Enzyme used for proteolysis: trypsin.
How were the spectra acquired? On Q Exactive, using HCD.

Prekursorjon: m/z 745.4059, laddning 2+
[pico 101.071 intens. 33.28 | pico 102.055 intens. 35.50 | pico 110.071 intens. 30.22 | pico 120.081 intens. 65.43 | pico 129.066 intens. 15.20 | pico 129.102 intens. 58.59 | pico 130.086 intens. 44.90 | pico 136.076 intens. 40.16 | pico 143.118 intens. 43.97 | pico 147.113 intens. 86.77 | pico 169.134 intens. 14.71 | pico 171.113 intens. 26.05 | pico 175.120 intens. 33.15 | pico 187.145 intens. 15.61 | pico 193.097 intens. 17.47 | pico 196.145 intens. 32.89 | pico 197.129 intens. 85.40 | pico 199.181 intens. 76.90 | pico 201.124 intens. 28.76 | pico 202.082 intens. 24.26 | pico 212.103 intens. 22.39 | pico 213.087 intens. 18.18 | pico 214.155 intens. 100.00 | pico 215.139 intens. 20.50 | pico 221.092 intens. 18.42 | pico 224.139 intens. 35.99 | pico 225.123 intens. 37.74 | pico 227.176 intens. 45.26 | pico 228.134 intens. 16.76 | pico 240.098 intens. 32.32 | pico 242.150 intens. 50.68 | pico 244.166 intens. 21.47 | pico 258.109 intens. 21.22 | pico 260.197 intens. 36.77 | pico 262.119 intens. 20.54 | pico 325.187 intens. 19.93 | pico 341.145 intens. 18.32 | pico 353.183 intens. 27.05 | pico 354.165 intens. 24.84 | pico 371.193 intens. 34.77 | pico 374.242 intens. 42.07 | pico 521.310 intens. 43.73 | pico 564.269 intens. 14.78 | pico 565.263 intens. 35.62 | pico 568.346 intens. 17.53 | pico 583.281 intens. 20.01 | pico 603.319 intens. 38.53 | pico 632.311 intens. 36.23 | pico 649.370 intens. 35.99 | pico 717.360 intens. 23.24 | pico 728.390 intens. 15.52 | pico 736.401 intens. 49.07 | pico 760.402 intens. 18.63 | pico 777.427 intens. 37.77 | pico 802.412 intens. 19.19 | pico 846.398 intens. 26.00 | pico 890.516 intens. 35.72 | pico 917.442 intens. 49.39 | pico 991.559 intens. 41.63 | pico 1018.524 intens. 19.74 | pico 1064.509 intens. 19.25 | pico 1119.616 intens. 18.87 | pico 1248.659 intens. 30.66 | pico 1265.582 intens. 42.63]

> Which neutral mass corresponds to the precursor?
1488.797 Da, the result of (m/z minus 1.00728) times 2.

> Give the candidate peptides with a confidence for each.
  QLEQTLQQFNIK (prob. 99%)

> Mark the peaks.
a(1) 101.071
E immonium 102.055
F immonium 120.081
y(1)-H2O 129.102
y(1)-NH3 130.086
y(1) 147.113
internal-TL-CO 187.145
internal-TL-H2O 197.129
a(2) 214.155
internal-TL 215.139
b(2)-H2O 224.139
b(2)-NH3 225.123
internal-NI 228.134
internal-EQ-H2O 240.098
b(2) 242.150
internal-EQ 258.109
y(2) 260.197
internal-FN 262.119
b(3)-H2O 353.183
b(3)-NH3 354.165
b(3) 371.193
y(3) 374.242
y(4) 521.310
y(5) 649.370
precursor-H2O^2 736.401
y(6)-NH3 760.402
y(6) 777.427
y(7) 890.516
y(8) 991.559
y(9) 1119.616
y(10) 1248.659
Likely interfering peptide: ILSNFAENPDMLK (2+, m/z 746.38): b(2) 227.176, y(5) 603.319, y(6) 717.360, y(7) 846.398, y(8) 917.442, y(9) 1064.509, y(11) 1265.582